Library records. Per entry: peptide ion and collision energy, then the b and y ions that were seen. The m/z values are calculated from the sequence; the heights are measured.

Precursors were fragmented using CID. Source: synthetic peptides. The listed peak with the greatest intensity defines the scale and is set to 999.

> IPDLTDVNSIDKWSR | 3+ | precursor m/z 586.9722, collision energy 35
175.119 1 y1
211.144 23 b2
262.151 8 y2
288.666 35 y4²⁺
326.171 49 b3
346.180 9 y5²⁺
402.722 4 y6²⁺
439.255 18 b4
446.238 9 y7²⁺
448.230 42 y3
503.259 13 y8²⁺
540.303 7 b5
552.793 100 y9²⁺
576.325 36 y4
610.307 43 y10²⁺
655.330 38 b6
656.343 9 b12²⁺
660.831 301 y11²⁺
691.352 47 y5
717.373 136 y12²⁺
749.383 3 b13²⁺
754.398 8 b7
774.886 823 y13²⁺
792.899 4 b14²⁺
804.436 8 y6
823.413 999 y14²⁺
868.441 6 b8
891.468 6 y7
955.473 9 b9
1005.511 6 y8
1068.557 3 b10
1104.580 6 y9
1183.584 14 b11
1311.679 1 b12
1320.654 1 y11

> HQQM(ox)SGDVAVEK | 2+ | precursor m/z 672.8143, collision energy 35
266.125 292 b2
276.155 226 y2
343.140 7 b6²⁺
359.193 58 y7²⁺
375.224 195 y3
394.183 64 b3
400.653 24 b7²⁺
446.261 264 y4
450.187 121 b8²⁺
485.706 185 b9²⁺
535.240 60 b10²⁺
541.219 107 b4
545.329 999 y5
604.285 349 y11²⁺
628.251 66 b5
660.356 48 y6
685.272 15 b6
717.378 163 y7
800.299 845 b7
804.410 307 y8
899.368 224 b8
951.445 335 y9
970.405 433 b9
1069.473 633 b10
1079.504 572 y10
1198.516 366 b11
1207.562 111 y11

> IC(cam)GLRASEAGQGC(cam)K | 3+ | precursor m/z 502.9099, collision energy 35
147.113 2 y1
154.075 1 y2²⁺
182.586 1 y3²⁺
274.122 125 b2
275.126 22 y5²⁺
300.668 10 b5²⁺
307.143 6 y2
310.645 14 y6²⁺
331.143 15 b3
336.187 4 b6²⁺
364.165 28 y3
375.166 3 y7²⁺
379.703 13 b7²⁺
454.201 6 y9²⁺
479.742 62 b9²⁺
492.223 24 y4
508.253 2 b10²⁺
532.251 27 y10²⁺
549.245 86 y5
572.282 12 b11²⁺
588.793 52 y11²⁺
600.329 15 b5
617.304 999 y12²⁺
620.282 71 y6
671.366 10 b6
680.808 18 b13²⁺
697.319 943 y13²⁺
749.325 20 y7
758.398 6 b7
836.357 5 y8
887.440 13 b8
907.394 4 y9
958.477 5 b9
1015.499 2 b10
1143.557 1 b11
1200.579 1 b12

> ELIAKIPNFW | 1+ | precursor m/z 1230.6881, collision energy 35
352.166 3 y2
356.218 19 b3
427.255 46 b4
466.208 2 y3
555.350 144 b5
563.261 102 y4
668.434 999 b6
676.345 111 y5
765.487 4 b7
804.440 82 y6
875.477 49 y7
879.530 19 b8
988.561 30 y8
1026.598 235 b9
1101.646 19 y9

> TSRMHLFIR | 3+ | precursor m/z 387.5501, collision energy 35
173.098 13 b3²⁺
175.119 94 y1
189.087 18 b2
218.139 12 y3²⁺
238.618 3 b4²⁺
274.681 212 y4²⁺
288.203 313 y2
307.147 565 b5²⁺
343.211 126 y5²⁺
345.188 42 b3
363.689 559 b6²⁺
408.731 9 y6²⁺
435.271 999 y3
437.224 125 b7²⁺
476.229 41 b4
486.782 182 y7²⁺
493.766 51 b8²⁺
530.298 202 y8²⁺
548.355 474 y4
613.287 424 b5
685.414 20 y5
726.372 16 b6
816.455 2 y6
873.440 4 b7

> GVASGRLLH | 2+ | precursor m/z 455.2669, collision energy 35
156.077 999 y1
157.097 248 b2
228.134 112 b3
269.161 6 y2
298.187 4 y5²⁺
315.166 8 b4
321.190 5 b7²⁺
372.188 21 b5
377.222 221 y7²⁺
426.756 22 y8²⁺
528.289 13 b6
538.346 19 y4
595.367 72 y5
641.373 37 b7
682.399 300 y6
753.437 983 y7
754.457 501 b8
852.505 2 y8

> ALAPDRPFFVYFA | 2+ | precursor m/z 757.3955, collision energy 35
237.123 65 y2
256.166 11 b3
353.218 1 b4
361.203 1 b7²⁺
400.187 105 y3
434.737 1 b8²⁺
468.245 3 b5
499.255 35 y4
508.272 5 b9²⁺
557.806 83 b10²⁺
624.346 28 b6
629.816 249 y10²⁺
639.338 488 b11²⁺
646.324 20 y5
665.335 95 y11²⁺
712.872 999 b12²⁺
721.399 10 b7
793.392 1 y6
868.468 40 b8
890.445 21 y7
1015.536 109 b9
1046.546 10 y8
1114.604 413 b10
1161.573 2 y9
1258.625 63 y10
1277.668 289 b11
1329.663 11 y11
1424.736 1 b12